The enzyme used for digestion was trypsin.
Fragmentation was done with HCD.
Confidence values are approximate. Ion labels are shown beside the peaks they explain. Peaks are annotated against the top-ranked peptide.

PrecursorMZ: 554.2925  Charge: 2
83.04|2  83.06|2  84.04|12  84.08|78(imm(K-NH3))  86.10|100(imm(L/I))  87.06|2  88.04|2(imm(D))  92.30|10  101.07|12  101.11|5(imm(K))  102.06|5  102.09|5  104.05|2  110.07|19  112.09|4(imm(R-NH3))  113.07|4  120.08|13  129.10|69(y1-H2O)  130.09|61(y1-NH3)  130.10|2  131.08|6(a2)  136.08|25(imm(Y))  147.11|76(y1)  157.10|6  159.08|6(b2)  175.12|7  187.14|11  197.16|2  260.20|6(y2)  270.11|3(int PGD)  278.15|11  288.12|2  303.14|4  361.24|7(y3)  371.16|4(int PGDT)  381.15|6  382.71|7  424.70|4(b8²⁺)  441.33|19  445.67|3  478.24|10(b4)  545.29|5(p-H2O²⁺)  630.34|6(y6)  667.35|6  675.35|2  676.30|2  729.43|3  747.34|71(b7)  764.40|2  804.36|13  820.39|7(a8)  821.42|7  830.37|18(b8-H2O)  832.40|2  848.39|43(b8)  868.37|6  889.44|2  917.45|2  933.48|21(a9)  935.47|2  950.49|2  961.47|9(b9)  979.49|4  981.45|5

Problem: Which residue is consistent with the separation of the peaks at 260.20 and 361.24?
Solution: Spacing 101.04 -> threonine (T), residue mass 101.05.

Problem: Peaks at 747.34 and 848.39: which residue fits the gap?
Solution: The separation is 101.05, consistent with threonine (T) at residue mass 101.05.

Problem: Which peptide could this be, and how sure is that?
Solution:
  ASYRPGDTIK 0.95

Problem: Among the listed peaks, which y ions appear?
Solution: y1, y2, y3 and y6.

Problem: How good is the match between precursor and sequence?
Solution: Theoretical m/z = 554.2933, thus error = -1.4 ppm.